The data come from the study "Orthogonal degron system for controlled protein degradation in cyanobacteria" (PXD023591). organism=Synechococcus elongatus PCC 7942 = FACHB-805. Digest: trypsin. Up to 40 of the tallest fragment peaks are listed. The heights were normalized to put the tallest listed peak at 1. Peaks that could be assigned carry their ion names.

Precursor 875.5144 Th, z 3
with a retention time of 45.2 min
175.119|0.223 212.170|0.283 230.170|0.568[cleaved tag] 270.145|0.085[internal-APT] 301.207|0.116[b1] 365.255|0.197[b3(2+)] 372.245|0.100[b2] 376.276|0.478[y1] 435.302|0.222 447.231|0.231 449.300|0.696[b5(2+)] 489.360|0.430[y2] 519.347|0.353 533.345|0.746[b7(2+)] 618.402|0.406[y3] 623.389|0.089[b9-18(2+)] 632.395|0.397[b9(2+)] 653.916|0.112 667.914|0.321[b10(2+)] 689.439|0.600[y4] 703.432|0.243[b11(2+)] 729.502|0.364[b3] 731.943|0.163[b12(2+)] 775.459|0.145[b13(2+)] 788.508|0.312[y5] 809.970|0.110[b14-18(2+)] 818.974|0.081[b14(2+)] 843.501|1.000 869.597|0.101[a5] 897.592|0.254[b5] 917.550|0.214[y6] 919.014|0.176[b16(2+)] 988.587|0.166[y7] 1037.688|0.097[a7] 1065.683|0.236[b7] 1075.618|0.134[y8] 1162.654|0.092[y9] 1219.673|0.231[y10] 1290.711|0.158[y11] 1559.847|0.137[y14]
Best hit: [+229.1629]-AAK[+229.1629]PAPAPTAAGSSAEVAELK[+229.1629]
Conf.: high
Mods: a TMT 6/10/11-plex tag on the N-terminus, a TMT 6/10/11-plex tag on K3 and a TMT 6/10/11-plex tag on K21
Formula: C108[13C]12H201N26[15N]3O35
Theoretical neutral mass: 2623.5154 Da
Matched intensity: 78%
Source protein: Response regulator receiver domain protein (CheY-like) (Synpcc7942_1110, Q31P79)
Species: Synechococcus elongatus
Observed mass: 2623.521 Da
Residues the ladder does not order: P4-A5, P6-A7, P8-T9